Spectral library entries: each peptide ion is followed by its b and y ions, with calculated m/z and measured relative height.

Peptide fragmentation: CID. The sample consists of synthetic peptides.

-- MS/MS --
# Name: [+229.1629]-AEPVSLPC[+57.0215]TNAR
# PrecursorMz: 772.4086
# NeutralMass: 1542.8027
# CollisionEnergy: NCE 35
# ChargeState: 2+
ProductMz,rel. int.,assignment
1114.567,100,y10
430.250,53,b2
718.330,33,y6
826.487,28,b6
713.403,17,b5
918.446,17,y8
301.207,16,b1
1243.610,13,y11
626.371,12,b4
831.414,8,y7
527.303,5,b3
1017.515,4,y9
1369.698,4,b11
1083.571,3,b8
461.247,2,y4
1298.661,2,b10
359.669,1,y6++
621.277,1,y5
1184.618,1,b9

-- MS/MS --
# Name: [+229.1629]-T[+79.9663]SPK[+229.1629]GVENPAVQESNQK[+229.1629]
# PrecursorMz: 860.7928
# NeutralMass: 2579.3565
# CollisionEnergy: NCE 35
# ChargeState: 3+
ProductMz,rel. int.,assignment
834.452,100,y5
1085.597,65,y16++
676.355,55,b8++
705.409,43,y4
809.934,42,b11++
760.400,40,b10++
1042.081,35,y15++
962.510,32,y6
619.333,29,b7++
938.484,27,b13++
615.338,23,y9++
1229.669,22,y9
376.276,21,y1
1061.579,17,y7
554.812,13,b6++
618.377,13,y3
873.963,11,b12++
1132.616,11,y8
505.278,10,b5++
411.184,9,b1
504.334,8,y2
1343.712,8,y10
476.767,6,b4++
724.881,6,b9++
786.415,6,y12++
1472.754,6,y11
993.555,5,y14++
1351.702,5,b8
531.293,4,y7++
595.269,4,b3
982.001,4,b14++
1039.022,4,b15++
498.216,3,b2
1009.548,3,b5
1108.617,3,b6
672.359,2,y10++
1237.659,2,b7
952.527,1,b4

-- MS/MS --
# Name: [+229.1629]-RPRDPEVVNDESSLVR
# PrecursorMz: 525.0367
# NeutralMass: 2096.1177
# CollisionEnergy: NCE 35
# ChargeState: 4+
ProductMz,rel. int.,assignment
512.937,100,b11+++
469.923,71,b10+++
561.336,43,y5
431.581,26,b9+++
541.948,26,b12+++
377.730,25,b4++
474.303,19,y4
589.846,15,b8++
672.344,15,y12++
704.381,10,b10++
646.867,9,b9++
768.902,9,b11++
387.271,8,y3
690.378,8,y6
571.292,7,y15+++
274.187,6,y2
327.521,5,b6+++
540.312,5,b7++
805.405,5,y7
360.543,4,b7+++
608.653,4,b14+++
919.448,4,y8
175.119,2,y1
281.171,2,y5++
490.777,2,b6++
509.762,2,y9++
559.296,2,y10++
641.676,2,b15+++
812.418,2,b12++
252.156,1,b4+++
426.256,1,b5++
460.228,1,y8++

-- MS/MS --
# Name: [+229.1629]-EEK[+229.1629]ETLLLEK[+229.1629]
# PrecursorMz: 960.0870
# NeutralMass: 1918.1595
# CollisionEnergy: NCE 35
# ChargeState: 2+
ProductMz,rel. int.,assignment
376.276,100,y1
618.402,79,y3
1543.898,73,b9
1301.772,65,b7
731.486,59,y4
845.513,56,b3
716.463,49,y8++
1414.856,49,b8
1188.688,48,b6
780.984,44,y9++
505.318,39,y2
844.570,39,y5
772.453,38,b9++
1075.604,28,b5
974.556,25,b4
1431.919,21,y8
488.255,20,b2
945.618,20,y6
1074.661,20,y7
707.932,18,b8++
651.389,15,b7++
1560.961,11,y9
594.847,8,b6++
359.213,4,b1
538.305,3,b5++
473.313,1,y6++

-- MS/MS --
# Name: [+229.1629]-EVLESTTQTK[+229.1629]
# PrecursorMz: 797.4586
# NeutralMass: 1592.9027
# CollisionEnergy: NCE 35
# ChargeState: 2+
ProductMz,rel. int.,assignment
894.509,100,y6
700.408,93,b4
359.213,73,b1
458.281,72,b2
1023.552,65,y7
1136.636,63,y8
571.365,62,b3
477.323,45,y2
706.430,41,y4
1235.704,41,y9
376.276,32,y1
807.477,27,y5
605.382,24,y3
1117.594,18,b8
787.440,16,b5
1218.641,16,b9
888.488,15,b6
989.535,13,b7

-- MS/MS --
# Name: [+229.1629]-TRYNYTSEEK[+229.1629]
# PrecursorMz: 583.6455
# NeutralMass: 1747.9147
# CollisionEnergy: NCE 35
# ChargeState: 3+
ProductMz,rel. int.,assignment
505.318,100,y2
721.393,86,y4
622.809,73,b8++
493.256,62,y6++
376.276,54,y1
634.361,42,y3
514.772,36,b6++
822.441,32,y5
550.277,29,y7++
687.330,28,b9++
487.319,24,b2
464.248,23,b5++
382.716,21,b4++
558.288,20,b7++
244.163,10,b2++
985.504,9,y6
709.859,8,y9++
331.218,7,b1
631.809,6,y8++
927.489,6,b5
764.425,5,b4
1028.536,5,b6
1244.611,5,b8
317.684,4,y3++
1262.610,4,y8
188.642,3,y1++
253.163,3,y2++
325.695,3,b3++
411.724,3,y5++
650.382,3,b3
1373.653,3,b9
361.200,2,y4++
1099.547,2,y7
1115.568,2,b7

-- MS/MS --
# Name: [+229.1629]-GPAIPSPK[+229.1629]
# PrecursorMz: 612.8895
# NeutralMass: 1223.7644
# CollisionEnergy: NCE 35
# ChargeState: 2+
ProductMz,rel. int.,assignment
657.413,100,y4
568.366,83,b4
473.328,39,y2
455.282,26,b3
752.450,9,b6
938.587,9,y7
287.192,7,b1
770.497,6,y5
376.276,3,y1
560.361,3,y3
665.418,1,b5
841.534,1,y6

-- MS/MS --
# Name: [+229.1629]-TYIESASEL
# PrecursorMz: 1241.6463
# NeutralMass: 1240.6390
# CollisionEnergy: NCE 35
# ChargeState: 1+
ProductMz,rel. int.,assignment
1110.552,100,b8
736.408,72,b4
894.477,65,b6
981.509,56,b7
823.440,55,b5
607.365,35,b3
494.281,25,b2

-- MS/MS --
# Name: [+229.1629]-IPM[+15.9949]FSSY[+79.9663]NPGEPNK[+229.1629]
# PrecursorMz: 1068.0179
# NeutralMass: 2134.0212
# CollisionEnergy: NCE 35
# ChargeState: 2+
ProductMz,rel. int.,assignment
587.371,100,y3
870.488,61,y6
1548.693,52,y11
896.894,36,y13++
1792.781,36,y13
343.254,22,b1
1265.547,21,b8
376.276,12,y1
984.531,11,y7
716.414,8,y4
1314.593,8,y9
1401.625,8,y10
734.411,6,b4
773.435,6,y5
821.443,5,b5
1419.622,5,b10
1695.729,5,y12
490.319,4,y2
1227.561,4,y8
1151.505,3,b7
1759.760,3,b13
774.850,2,y11++
848.368,2,y12++
908.475,2,b6
440.307,1,b2
1362.600,1,b9

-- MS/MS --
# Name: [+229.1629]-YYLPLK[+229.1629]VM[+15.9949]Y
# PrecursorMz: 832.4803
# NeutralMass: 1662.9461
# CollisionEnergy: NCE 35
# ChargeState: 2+
ProductMz,rel. int.,assignment
669.381,100,b3
668.426,62,b7++
995.580,62,y6
618.891,54,b6++
556.297,46,b2
393.234,23,b1
741.943,23,b8++
1108.664,15,y7
1271.727,15,y8

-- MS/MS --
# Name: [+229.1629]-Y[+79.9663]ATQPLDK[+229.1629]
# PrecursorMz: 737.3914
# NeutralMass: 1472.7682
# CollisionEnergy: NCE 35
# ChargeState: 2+
ProductMz,rel. int.,assignment
376.276,100,y1
701.440,93,y4
1098.507,90,b7
773.343,60,b4
473.200,31,b1
1001.583,24,y7
983.480,16,b6
930.546,15,y6
544.237,14,b2
645.285,14,b3
491.303,12,y2
829.498,6,y5
604.387,5,y3
465.777,3,y6++
870.396,3,b5
501.295,2,y7++
415.253,1,y5++

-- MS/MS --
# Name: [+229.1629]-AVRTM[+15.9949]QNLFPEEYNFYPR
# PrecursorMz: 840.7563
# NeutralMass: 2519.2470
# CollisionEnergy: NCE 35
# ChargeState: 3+
ProductMz,rel. int.,assignment
1214.548,100,y9
653.861,67,b9++
607.777,50,y9++
580.326,33,b8++
859.410,33,y6
988.452,33,y7
766.908,17,b11++
804.460,17,b5
1110.531,17,y17++

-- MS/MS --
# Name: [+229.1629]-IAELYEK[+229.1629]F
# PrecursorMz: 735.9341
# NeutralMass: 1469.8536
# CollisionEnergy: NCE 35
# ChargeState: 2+
ProductMz,rel. int.,assignment
653.395,100,b7++
543.334,49,b3
523.344,33,y2
343.254,31,b1
656.418,30,b4
815.450,25,y4
928.534,22,y5
1128.614,21,y7
414.291,20,b2
652.387,19,y3
948.524,17,b6
819.481,15,b5
1057.577,10,y6
564.811,7,y7++
464.771,5,y5++